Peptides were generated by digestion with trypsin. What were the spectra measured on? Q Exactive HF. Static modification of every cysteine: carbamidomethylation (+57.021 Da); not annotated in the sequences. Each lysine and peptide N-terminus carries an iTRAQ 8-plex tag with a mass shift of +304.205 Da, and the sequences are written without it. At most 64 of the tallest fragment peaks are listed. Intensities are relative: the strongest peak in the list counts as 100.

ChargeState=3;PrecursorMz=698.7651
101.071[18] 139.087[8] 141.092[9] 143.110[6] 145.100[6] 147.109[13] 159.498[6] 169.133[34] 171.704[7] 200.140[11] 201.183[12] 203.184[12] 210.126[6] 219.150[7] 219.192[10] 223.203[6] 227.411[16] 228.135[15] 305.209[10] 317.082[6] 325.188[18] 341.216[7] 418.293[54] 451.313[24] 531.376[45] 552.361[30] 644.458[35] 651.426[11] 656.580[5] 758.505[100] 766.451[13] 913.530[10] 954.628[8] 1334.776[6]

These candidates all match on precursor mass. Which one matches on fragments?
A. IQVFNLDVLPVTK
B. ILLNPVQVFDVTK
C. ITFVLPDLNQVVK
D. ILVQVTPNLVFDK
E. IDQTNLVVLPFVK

ILLNPVQVFDVTK, choice B.

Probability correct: 99%
Fragment assignments: 101.071 Imm-Q | 305.209 tag ion | 341.216 int LLN | 418.293 b1 | 451.313 y1 | 531.376 b2 | 552.361 y2 | 644.458 b3 | 651.426 y3 | 758.505 b4 | 766.451 y4 | 913.530 y5 | 954.628 b6